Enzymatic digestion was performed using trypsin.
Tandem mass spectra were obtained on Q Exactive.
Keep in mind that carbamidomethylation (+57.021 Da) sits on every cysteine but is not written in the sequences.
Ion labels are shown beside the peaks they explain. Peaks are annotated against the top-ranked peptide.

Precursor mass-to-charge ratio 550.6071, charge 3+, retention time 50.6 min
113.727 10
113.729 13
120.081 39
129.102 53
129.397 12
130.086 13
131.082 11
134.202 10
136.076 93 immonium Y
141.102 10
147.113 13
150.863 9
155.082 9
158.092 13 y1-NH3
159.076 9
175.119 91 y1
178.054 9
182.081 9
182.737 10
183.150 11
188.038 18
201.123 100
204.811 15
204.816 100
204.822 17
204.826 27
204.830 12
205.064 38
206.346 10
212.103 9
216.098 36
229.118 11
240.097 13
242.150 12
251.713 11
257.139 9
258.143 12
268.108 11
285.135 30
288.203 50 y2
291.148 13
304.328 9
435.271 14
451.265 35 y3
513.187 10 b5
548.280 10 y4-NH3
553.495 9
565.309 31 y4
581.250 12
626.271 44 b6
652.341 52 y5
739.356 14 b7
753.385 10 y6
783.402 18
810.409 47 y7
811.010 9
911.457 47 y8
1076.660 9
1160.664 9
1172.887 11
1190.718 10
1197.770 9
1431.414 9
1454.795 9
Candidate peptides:
#1 GGNM[Oxidation]HLITGTSNYLR (very high, 99%)
PTMs: oxidation on M4; Formula: C69H112N22O23S; Calculated monoisotopic mass: 1648.7991 Da; Precursor mass error: +0.2 ppm; Explained intensity: 38%; Precursor neutral mass: 1648.799 Da; Order not shown by the fragments: G1-H5